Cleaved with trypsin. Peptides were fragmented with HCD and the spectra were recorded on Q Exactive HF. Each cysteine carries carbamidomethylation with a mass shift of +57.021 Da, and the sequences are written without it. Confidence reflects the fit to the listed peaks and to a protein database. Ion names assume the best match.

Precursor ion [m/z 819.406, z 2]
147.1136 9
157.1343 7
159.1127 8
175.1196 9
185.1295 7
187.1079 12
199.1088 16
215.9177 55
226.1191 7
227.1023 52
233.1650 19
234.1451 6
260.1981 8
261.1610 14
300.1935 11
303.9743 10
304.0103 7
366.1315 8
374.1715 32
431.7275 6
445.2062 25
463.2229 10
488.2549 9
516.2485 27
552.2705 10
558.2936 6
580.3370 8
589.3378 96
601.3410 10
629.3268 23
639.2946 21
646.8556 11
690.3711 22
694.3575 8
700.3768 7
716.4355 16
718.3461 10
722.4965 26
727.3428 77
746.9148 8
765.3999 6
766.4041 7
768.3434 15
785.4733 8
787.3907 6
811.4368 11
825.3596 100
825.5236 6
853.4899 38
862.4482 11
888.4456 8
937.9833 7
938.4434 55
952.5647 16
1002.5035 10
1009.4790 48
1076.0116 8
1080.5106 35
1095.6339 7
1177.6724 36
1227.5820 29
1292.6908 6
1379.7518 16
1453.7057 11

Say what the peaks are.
{"147.11": "y1+", "234.15": "y2+", "552.27": "y6+", "639.29": "y7+", "768.34": "y8+", "825.36": "y9+", "938.44": "y10+", "1009.48": "y11+", "1080.51": "y12+", "1227.58": "y13+", "1453.71": "y15+", "727.34": "y15++", "185.13": "b2+", "558.29": "b5+", "629.33": "b6+", "700.38": "b7+", "718.35": "y15-H2O++", "157.13": "a2+", "374.17": "PEF internal", "445.21": "APEF internal", "516.25": "PEFAA internal"}

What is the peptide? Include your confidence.
* LAPEFAALGESGSSSSK: 99%

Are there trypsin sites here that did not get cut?
The peptide contains none.

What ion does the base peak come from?
m/z 825.3596 corresponds to y9+, i.e. the last 9 residues (GESGSSSSK), charge 1+.

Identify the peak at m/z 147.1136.
That peak, m/z 147.1136, is y1+: the last residue (K), charge 1+.

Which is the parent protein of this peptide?
Fibrinogen alpha chain (FGA, P02672), residues 527 to 543.